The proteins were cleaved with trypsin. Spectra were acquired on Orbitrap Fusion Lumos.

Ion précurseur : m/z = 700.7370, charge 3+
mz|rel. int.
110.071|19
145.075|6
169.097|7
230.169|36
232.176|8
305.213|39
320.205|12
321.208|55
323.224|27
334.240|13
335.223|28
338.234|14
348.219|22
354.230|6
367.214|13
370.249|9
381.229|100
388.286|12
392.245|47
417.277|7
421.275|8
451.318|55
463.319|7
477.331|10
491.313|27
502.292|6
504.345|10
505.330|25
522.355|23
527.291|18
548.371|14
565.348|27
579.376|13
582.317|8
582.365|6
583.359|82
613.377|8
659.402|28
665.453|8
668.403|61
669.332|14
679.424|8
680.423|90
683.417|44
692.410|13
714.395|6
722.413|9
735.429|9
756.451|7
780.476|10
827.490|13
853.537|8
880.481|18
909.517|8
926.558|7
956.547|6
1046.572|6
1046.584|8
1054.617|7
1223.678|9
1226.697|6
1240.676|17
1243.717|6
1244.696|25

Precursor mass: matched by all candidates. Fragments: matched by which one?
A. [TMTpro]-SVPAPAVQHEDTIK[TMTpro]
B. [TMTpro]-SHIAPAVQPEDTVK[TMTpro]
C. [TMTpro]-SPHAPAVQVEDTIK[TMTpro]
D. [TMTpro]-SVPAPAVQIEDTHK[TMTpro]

Selected: A, [TMTpro]-SVPAPAVQHEDTIK[TMTpro]. b and y ions matched to peaks: 12 for A, 2 for B, 5 for C and 9 for D.

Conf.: very strong, 99%
Assignments: imm(H) 110.071; intact tag 305.213; b1 392.245; y1 451.318; a2 463.319; b2 491.313; b4 659.402; y3 665.453; b5 756.451; y4 780.476; b6 827.490; y5 909.517; b7 926.558; y6 1046.584; b8 1054.617